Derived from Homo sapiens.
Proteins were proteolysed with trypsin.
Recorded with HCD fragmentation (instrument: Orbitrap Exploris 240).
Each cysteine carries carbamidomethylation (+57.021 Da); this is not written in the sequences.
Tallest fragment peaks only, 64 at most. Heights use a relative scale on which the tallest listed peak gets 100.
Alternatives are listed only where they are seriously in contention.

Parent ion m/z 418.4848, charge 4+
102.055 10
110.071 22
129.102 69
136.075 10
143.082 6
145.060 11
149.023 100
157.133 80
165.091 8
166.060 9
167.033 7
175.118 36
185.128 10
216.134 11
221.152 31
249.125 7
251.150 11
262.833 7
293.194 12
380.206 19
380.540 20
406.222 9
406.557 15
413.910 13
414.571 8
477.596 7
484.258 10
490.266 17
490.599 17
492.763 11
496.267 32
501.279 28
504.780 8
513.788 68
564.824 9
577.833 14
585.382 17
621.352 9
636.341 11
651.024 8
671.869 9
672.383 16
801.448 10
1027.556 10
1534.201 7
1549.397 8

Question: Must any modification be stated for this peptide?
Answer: No.

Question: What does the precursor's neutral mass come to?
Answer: It comes to 1669.910 Da, via (m/z − 1.00728) × 4.

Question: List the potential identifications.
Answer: AIGSTSKPQESPKGKR
Conf.: 0.99

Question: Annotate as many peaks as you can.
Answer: imm. E 102.055; a2 157.133; y1 175.118; b2 185.128; y5^2 293.194; y11^3 414.571; y14^3 496.267; y9-18^2 504.780; y9^2 513.788; y10^2 577.833; y5 585.382; y11^2 621.352; y12^2 671.869; y7 801.448